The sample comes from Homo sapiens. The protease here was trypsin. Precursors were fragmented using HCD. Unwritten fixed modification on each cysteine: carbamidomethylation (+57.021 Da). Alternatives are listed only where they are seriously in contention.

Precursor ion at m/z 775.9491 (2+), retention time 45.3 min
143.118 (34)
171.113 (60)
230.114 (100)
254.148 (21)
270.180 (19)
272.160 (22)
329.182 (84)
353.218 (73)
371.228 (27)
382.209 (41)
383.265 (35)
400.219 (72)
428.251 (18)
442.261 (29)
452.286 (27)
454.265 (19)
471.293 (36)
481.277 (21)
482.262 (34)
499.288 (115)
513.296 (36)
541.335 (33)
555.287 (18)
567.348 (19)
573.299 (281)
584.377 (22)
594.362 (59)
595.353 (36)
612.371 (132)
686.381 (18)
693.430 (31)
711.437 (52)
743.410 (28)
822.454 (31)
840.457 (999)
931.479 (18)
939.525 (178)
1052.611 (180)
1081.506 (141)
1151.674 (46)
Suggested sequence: AVTQVLVPGLPGGGSAK
Chance of being right: 0.99
Modifications: none | Calculated mass: 1549.8828 Da | Intensity explained: 83% | Taxon: Homo sapiens | Precursor neutral mass: 1549.884 Da | Order taken from the database: A1-V2, P11-K17
Ions assigned:
143.118 (34) a2
171.113 (60) b2
230.114 (100) int(TQ)
254.148 (21) b3-H2O
270.180 (19) unknown
272.160 (22) b3
329.182 (84) int(VTQ)
353.218 (73) unknown
371.228 (27) unknown
382.209 (41) b4-H2O
383.265 (35) unknown
400.219 (72) b4
428.251 (18) int(VTQV)
442.261 (29) unknown
452.286 (27) unknown
454.265 (19) unknown
471.293 (36) a5
481.277 (21) b5-H2O
482.262 (34) b5-NH3
499.288 (115) b5
513.296 (36) unknown
541.335 (33) unknown
555.287 (18) y7-H2O
567.348 (19) unknown
573.299 (281) y7
584.377 (22) a6
594.362 (59) b6-H2O
595.353 (36) unknown
612.371 (132) b6
686.381 (18) y8
693.430 (31) b7-H2O
711.437 (52) b7
743.410 (28) y9
822.454 (31) unknown
840.457 (999) y10
931.479 (18) unknown
939.525 (178) y11
1052.611 (180) y12
1081.506 (141) unknown
1151.674 (46) y13